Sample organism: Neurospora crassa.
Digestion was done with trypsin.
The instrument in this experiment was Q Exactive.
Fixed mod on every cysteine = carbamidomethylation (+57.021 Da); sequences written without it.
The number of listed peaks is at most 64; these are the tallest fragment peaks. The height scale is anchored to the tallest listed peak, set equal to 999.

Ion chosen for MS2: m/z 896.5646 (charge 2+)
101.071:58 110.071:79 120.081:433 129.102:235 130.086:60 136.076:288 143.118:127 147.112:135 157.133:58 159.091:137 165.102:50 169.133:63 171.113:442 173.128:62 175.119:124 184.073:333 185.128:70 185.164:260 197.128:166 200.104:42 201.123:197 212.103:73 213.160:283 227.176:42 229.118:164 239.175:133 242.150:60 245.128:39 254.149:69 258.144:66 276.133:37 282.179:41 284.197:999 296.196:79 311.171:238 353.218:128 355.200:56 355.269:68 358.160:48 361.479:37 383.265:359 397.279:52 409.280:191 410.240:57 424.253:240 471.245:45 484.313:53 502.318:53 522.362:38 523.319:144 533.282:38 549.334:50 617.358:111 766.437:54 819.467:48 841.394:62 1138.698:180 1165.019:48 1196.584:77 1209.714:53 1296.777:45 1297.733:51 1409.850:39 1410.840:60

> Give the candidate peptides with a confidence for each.
AVIVISAPVVLLDELLK
Confidence: firm

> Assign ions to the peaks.
147.112 → y(1)
502.318 → y(4)
617.358 → y(5)
1138.698 → y(10)
1296.777 → y(12)
1409.850 → y(13)
171.113 → b(2)
284.197 → b(3)
383.265 → b(4)
129.102 → y(1)-H2O
130.086 → y(1)-NH3
355.269 → y(3)-H2O
484.313 → y(4)-H2O
143.118 → a(2)
296.196 → internal PVV
355.200 → internal SAPV
358.160 → internal LDE
409.280 → internal PVVL
471.245 → internal LLDE
522.362 → internal PVVLL

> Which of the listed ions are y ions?
y1, y4, y5, y10, y12 and y13.

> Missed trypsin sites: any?
The peptide contains none.

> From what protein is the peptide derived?
Calcium-transporting ATPase (nca-1, Q1K909), residues 958 to 974.